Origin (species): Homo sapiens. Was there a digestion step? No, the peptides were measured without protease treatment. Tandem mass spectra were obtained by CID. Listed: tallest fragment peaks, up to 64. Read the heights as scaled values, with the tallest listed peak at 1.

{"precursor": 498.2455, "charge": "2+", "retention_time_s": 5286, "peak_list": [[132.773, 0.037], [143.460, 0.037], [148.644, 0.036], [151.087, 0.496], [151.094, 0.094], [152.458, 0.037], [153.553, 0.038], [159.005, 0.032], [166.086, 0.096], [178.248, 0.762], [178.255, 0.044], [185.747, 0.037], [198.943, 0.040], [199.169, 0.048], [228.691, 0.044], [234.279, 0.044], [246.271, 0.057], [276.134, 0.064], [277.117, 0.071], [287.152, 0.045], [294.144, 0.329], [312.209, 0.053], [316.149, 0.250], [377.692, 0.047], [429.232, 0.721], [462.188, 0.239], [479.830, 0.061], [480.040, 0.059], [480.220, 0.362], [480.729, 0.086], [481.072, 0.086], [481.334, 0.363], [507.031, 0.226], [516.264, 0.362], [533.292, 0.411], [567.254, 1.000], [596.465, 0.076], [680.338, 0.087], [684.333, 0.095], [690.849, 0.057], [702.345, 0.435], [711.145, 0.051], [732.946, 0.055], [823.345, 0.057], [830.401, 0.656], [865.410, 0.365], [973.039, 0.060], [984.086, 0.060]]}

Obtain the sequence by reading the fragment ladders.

Since the precursor at m/z 498.2455 has charge 2+, its neutral mass is 994.476 Da.

y ladder (C-terminus first), start = water + proton (19.018):
y1 166.086: +147.068 = F
y2 294.144: +128.058 = Q
y3 480.220: +186.076 = W
y4 567.254: +87.034 = S
y5 680.338: +113.084 = L/I
Going from the last y ion to the whole peptide (MH+): 315.15 = a stretch that the mass alone does not identify

For the b series, read from the N-terminus and start from a proton (1.007):
b(n) 316.149: +315.142 = a gap (could be E + W, in either order)
b(n) 429.232: +113.083 = L/I
b(n) 516.264: +87.032 = S
b(n) 702.345: +186.081 = W
b(n) 830.401: +128.056 = Q
MH+ minus water minus the last b ion: 147.07 = F

Combined: {315.142}LSWQF. These steps give only the mass of each gap. Each L may be isoleucine.

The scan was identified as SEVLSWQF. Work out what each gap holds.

315.142: SEV, 315.143 by calculation
Calculated mass 994.476 Da; observed 994.476 Da.

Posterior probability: 99%
Fragment assignments: y(1) at 166.086 | y(2)-H2O at 276.134 | y(2)-NH3 at 277.117 | y(2) at 294.144 | b(3) at 316.149 | b(4) at 429.232 | y(3) at 480.220 | b(5) at 516.264 | y(4) at 567.254 | y(5) at 680.338 | b(6)-H2O at 684.333 | b(6) at 702.345 | b(7) at 830.401